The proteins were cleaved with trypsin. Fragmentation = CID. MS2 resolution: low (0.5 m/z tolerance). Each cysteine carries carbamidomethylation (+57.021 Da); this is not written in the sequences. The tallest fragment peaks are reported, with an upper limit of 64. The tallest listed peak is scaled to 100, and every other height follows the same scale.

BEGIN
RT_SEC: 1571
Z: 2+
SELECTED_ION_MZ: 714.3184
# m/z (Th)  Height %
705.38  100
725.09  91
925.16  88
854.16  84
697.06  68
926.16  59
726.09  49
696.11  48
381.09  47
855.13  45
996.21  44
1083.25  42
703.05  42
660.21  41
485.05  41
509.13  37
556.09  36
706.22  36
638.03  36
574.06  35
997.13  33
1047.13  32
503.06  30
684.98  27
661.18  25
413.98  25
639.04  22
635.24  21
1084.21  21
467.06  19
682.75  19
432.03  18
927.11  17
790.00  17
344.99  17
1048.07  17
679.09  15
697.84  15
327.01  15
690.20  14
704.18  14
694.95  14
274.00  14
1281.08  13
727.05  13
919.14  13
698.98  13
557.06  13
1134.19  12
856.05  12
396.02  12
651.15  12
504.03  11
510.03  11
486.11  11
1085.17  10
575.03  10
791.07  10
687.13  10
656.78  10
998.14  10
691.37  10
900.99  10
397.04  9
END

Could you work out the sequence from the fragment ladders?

Precursor m/z 714.3184 at 2+ works out to 1426.622 Da neutral mass.

y ions read from the C-terminal end; the starting point is water plus a proton (19.018):
y(n) 381.09: +362.07 = residues left unassigned
y(n) 509.13: +128.04 = K/Q
y(n) 638.03: +128.90 = E
y(n) 725.09: +87.06 = S
y(n) 854.16: +129.07 = E
y(n) 925.16: +71.00 = A
y(n) 996.21: +71.05 = A
y(n) 1083.25: +87.04 = S
Mass difference, last y ion to MH+: 344.38 = residues left unassigned

Here is the b series, read from the N-terminus and starting from a proton (1.007):
b(n) 274.00: +272.99 = possibly C(+57.02) + L/I, or S + W (order not shown)
b(n) 344.99: +70.99 = A
b(n) 432.03: +87.04 = S
b(n) 503.06: +71.03 = A
b(n) 574.06: +71.00 = A
b(n) 703.05: +128.99 = E
b(n) 790.00: +86.95 = S
b(n) 919.14: +129.14 = E
b(n) 1047.13: +127.99 = K/Q
b(n) 1134.19: +87.06 = S
From the last b ion to the whole peptide (MH+, less water): 275.43 = possibly C(+57.02) + D, or F + K/Q, or K/Q + M(+15.99) (order not shown)

These singly charged ions give only part of the sequence: {272.99}ASAAESE(K/Q)S{275.43}.

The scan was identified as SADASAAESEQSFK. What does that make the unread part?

SAD weighs 273.096, for the gap of 272.99.
FK weighs 275.163, for the gap of 275.43.
The whole peptide comes to 1426.621 Da, against 1426.622 measured.

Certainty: almost certain
What each peak is: 381.09 is y3+; 509.13 is y4+; 638.03 is y5+; 725.09 is y6+; 854.16 is y7+; 925.16 is y8+; 996.21 is y9+; 1083.25 is y10+; 635.24 is y12++; 274.00 is b3+; 344.99 is b4+; 432.03 is b5+; 503.06 is b6+; 574.06 is b7+; 703.05 is b8+; 790.00 is b9+; 919.14 is b10+; 1047.13 is b11+; 1134.19 is b12+; 413.98 is b5-H2O+; 485.05 is b6-H2O+; 684.98 is b8-H2O+; 705.38 is parent-H2O++; 486.11 is b6-H2O+ M+1; 504.03 is b6+ M+1; 510.03 is y4+ M+1; 575.03 is b7+ M+1; 704.18 is b8+ M+1; 726.09 is y6+ M+1; 791.07 is b9+ M+1; 855.13 is y7+ M+1; 926.16 is y8+ M+1; 997.13 is y9+ M+1; 1048.07 is b11+ M+1; 1084.21 is y10+ M+1